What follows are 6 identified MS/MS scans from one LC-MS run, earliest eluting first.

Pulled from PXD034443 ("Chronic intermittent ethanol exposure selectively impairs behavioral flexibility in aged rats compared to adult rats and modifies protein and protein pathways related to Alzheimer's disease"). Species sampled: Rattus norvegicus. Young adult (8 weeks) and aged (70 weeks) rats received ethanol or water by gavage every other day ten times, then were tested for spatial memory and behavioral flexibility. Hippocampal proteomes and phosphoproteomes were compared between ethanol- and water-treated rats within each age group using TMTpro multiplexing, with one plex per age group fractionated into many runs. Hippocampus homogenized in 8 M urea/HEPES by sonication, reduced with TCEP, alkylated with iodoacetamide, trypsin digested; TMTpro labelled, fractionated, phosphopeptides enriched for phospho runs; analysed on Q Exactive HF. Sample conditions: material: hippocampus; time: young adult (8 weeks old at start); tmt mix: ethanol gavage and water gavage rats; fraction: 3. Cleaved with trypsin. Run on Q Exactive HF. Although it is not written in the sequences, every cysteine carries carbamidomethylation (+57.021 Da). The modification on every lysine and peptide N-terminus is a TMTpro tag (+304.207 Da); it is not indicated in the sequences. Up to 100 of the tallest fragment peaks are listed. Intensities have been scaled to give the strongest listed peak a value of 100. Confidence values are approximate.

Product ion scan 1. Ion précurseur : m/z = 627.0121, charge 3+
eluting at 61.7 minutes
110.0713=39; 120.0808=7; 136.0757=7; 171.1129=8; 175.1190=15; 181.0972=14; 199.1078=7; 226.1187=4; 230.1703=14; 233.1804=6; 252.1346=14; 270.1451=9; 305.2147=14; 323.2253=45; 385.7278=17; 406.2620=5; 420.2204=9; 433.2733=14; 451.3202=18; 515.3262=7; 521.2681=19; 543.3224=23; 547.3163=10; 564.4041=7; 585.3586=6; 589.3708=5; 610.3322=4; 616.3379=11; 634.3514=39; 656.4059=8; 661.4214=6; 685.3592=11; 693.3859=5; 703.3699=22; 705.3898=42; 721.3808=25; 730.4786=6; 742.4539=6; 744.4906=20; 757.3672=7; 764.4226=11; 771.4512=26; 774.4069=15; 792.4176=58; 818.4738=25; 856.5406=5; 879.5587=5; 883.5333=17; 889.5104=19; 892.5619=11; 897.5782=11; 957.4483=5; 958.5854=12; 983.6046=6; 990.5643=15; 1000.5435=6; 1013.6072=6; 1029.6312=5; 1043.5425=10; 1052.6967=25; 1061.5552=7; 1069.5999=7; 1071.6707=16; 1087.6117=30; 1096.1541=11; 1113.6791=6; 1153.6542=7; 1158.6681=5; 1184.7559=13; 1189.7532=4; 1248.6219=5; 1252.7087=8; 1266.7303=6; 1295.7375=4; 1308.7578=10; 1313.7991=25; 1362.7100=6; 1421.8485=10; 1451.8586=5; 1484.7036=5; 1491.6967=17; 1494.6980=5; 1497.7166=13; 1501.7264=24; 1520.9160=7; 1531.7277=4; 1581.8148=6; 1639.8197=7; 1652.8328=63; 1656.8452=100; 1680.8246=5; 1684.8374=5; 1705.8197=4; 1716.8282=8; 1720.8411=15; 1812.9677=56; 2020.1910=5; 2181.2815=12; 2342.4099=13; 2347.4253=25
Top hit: QNSSAPTALALTSASR (prob. 0.99)
Interpreted peaks:
792.4176 → b5
705.3898 → y7
634.3514 → b3
1087.6117 → y11
818.4738 → y8
721.3808 → b4
703.3699 → b4-18
889.5104 → y9
521.2681 → y5
175.1190 → y1
774.4069 → b5-18
990.5643 → y10
433.2733 → b1
305.2147 → intact tag
252.1346 → y5-18^2
616.3379 → b3-18
764.4226 → a5
547.3163 → b2
1043.5425 → b8-18
420.2204 → y4
270.1451 → APT internal
1061.5552 → b8
1069.5999 → y11-18
693.3859 → a4

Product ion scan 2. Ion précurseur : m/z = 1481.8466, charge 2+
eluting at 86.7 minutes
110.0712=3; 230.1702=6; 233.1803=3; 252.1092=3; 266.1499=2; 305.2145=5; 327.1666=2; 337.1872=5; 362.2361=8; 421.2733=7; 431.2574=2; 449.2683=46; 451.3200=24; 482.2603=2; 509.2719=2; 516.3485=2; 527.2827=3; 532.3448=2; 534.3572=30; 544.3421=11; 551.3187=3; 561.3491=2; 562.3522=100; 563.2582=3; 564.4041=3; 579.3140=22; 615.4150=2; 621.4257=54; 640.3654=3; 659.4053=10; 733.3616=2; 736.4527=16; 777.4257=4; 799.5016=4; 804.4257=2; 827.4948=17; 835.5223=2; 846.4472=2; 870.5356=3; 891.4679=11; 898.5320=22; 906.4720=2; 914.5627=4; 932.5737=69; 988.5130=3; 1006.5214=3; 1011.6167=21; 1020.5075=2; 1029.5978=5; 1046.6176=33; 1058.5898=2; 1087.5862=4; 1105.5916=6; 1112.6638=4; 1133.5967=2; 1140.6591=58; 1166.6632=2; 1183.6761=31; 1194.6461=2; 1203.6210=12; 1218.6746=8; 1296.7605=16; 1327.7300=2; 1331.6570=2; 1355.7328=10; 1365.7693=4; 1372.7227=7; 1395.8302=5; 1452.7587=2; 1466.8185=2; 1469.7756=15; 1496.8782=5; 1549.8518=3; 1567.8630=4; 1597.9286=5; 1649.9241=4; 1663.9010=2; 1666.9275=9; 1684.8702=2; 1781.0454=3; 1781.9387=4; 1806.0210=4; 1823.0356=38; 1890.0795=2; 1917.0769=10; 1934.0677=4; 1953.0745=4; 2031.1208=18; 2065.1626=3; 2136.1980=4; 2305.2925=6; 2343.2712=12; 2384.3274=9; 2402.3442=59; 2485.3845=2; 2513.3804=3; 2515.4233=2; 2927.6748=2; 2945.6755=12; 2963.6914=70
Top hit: GSLPPAALEPQTTVIHNPVDGIK (prob. 0.99)
Interpreted peaks:
562.3522 → b3
932.5737 → y6
1140.6591 → b9
621.4257 → y3
449.2683 → b2
1823.0356 → y14
1046.6176 → y7
1183.6761 → y8
534.3572 → a3
451.3200 → y1
898.5320 → b7
579.3140 → PPAALE internal
1011.6167 → b8
2031.1208 → b17
827.4948 → b6
1296.7605 → y9
736.4527 → y4
544.3421 → b3-18
659.4053 → b4
1917.0769 → b16
2384.3274 → y20-17
1666.9275 → b14
362.2361 → b1
421.2733 → a2
1395.8302 → y10
337.1872 → PPAA internal
1496.8782 → y11
1597.9286 → y12
305.2145 → intact tag
1029.5978 → y7-17
1112.6638 → a9
799.5016 → a6
1806.0210 → y14-17
1365.7693 → b11
2136.1980 → y17
1934.0677 → y15-18
1567.8630 → b13
914.5627 → y6-18
564.4041 → y2
2065.1626 → y16
110.0712 → imm(H)
1549.8518 → b13-18
640.3654 → PQTTVI internal
252.1092 → HN internal
870.5356 → a7
527.2827 → PQTTV internal
431.2574 → b2-18
1466.8185 → b12
835.5223 → y5
266.1499 → PPA internal
327.1666 → PQT internal
482.2603 → PAALE internal

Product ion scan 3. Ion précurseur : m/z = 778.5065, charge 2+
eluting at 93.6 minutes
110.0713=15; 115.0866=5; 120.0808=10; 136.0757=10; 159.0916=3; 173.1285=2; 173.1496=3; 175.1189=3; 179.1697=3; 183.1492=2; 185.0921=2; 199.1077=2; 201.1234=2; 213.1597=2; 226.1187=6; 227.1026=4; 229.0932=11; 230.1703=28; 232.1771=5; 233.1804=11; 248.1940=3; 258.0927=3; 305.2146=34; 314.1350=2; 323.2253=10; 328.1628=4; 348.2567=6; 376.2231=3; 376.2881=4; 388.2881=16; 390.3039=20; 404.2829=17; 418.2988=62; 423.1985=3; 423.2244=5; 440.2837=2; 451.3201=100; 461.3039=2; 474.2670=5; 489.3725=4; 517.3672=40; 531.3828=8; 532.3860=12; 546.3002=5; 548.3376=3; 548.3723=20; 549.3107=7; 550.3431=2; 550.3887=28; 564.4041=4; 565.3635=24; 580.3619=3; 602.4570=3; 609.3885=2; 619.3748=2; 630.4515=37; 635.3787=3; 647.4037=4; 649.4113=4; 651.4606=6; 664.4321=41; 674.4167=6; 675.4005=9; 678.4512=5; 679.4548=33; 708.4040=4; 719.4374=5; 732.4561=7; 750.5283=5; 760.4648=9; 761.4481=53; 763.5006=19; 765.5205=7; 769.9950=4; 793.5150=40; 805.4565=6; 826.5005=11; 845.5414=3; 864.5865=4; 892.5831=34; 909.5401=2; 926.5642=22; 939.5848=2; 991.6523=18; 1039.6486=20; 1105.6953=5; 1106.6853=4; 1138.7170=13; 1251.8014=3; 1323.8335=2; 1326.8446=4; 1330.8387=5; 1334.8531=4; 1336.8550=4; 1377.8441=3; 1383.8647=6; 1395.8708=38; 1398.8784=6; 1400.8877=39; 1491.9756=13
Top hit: LVLYVVNK (prob. 0.99)
Interpreted peaks:
451.3201 → y1
418.2988 → b1
664.4321 → y3
517.3672 → b2
793.5150 → b4
630.4515 → b3
892.5831 → b5
305.2146 → intact tag
565.3635 → y2
926.5642 → y5
390.3039 → a1
1039.6486 → y6
763.5006 → y4
991.6523 → b6
1138.7170 → y7
136.0757 → imm(Y)
765.5205 → a4
1105.6953 → b7
769.9950 → precursor-17^2
489.3725 → a2
864.5865 → a5
647.4037 → y3-17
548.3376 → y2-17
602.4570 → a3
376.2231 → VLY internal
909.5401 → y5-17
213.1597 → VL internal

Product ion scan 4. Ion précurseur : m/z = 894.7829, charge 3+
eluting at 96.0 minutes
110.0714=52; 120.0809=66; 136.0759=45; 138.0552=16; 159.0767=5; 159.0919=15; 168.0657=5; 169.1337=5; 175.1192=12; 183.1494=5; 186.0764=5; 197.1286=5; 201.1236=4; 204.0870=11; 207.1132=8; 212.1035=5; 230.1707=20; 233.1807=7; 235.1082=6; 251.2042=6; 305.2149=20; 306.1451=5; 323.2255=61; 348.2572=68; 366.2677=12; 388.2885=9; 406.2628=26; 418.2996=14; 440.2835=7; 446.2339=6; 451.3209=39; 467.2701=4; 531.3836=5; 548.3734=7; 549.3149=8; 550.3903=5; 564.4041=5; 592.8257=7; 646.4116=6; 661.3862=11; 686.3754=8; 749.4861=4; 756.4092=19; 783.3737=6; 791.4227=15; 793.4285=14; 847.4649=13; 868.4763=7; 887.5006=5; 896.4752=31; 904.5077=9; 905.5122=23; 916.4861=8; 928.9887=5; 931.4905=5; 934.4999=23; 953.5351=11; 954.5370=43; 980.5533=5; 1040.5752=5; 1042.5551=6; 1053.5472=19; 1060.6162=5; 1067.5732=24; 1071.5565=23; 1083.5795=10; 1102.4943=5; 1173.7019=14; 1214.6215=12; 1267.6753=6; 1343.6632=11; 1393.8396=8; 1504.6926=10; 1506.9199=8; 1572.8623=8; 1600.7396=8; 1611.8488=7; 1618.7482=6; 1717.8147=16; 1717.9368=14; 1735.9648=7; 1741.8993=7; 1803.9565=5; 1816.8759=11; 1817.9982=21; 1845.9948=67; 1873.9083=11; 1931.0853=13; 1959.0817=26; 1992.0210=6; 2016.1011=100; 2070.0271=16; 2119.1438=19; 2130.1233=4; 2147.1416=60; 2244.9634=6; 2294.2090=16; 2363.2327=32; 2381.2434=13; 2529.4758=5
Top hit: IIDGGSGYLCEMEPVAHFGLGR (prob. 0.90)
Interpreted peaks:
120.0809 → imm(F)
110.0714 → imm(H)
136.0759 → imm(Y)
1067.5732 → b8
305.2149 → intact tag
418.2996 → b1
175.1192 → y1
953.5351 → y9
904.5077 → b7
686.3754 → y6
549.3149 → y5
646.4116 → b3
531.3836 → b2

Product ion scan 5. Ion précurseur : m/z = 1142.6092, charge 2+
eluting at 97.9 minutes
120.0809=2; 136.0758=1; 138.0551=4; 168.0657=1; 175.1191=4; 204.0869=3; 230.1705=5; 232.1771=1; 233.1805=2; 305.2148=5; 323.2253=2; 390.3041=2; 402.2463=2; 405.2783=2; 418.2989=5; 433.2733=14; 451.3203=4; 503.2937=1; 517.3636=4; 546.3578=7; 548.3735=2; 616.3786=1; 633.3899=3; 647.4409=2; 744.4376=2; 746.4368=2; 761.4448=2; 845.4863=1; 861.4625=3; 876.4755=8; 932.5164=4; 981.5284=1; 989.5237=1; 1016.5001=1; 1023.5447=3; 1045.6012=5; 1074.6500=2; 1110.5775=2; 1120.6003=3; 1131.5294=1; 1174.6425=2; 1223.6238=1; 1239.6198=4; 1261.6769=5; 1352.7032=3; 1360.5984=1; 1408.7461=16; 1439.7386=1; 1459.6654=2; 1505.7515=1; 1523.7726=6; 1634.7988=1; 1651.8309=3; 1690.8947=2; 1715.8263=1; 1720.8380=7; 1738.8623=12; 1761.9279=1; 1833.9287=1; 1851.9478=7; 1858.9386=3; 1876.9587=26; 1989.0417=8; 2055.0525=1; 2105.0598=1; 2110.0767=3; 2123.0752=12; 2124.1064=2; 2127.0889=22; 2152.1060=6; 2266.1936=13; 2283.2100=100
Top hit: QISQDFSELSTQLTGVAR (prob. 0.99)
Interpreted peaks:
1408.7461 → y13
433.2733 → b1
1738.8623 → y16
876.4755 → b5
1851.9478 → y17
546.3578 → b2
1720.8380 → y16-18
1523.7726 → y14
1045.6012 → y10
305.2148 → intact tag
1261.6769 → y12
932.5164 → y9
175.1191 → y1
1239.6198 → b8
1651.8309 → y15
633.3899 → b3
1352.7032 → b9
1023.5447 → b6
1174.6425 → y11
405.2783 → a1
1110.5775 → b7
761.4448 → b4
402.2463 → y4
120.0809 → imm(F)
744.4376 → y7
1833.9287 → y17-18
845.4863 → y8
616.3786 → y6
503.2937 → y5
1439.7386 → b10
1505.7515 → y14-18
1634.7988 → y15-17

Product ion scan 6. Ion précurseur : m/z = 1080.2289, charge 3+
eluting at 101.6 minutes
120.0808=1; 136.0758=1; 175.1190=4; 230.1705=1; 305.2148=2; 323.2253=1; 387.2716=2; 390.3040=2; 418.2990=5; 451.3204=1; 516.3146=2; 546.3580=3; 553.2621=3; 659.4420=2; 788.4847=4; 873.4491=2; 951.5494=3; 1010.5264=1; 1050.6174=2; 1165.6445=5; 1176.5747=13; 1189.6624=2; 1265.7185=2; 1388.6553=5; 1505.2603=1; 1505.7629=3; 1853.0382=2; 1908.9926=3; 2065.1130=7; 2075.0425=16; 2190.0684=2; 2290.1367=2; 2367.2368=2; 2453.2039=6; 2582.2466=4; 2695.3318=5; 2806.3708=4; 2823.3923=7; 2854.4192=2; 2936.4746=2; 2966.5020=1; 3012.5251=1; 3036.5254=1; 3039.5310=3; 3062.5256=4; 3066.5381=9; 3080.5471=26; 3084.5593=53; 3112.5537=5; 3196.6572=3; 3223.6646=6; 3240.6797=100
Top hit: LQLEYVDVVFANRPDSNTPMEEIVR (prob. 0.90)
Interpreted peaks:
1165.6445 → b7
418.2990 → b1
788.4847 → b4
175.1190 → y1
951.5494 → b5
546.3580 → b2
873.4491 → y7
516.3146 → y4
659.4420 → b3
1050.6174 → b6
305.2148 → intact tag
387.2716 → y3
390.3040 → a1
120.0808 → imm(F)
136.0758 → imm(Y)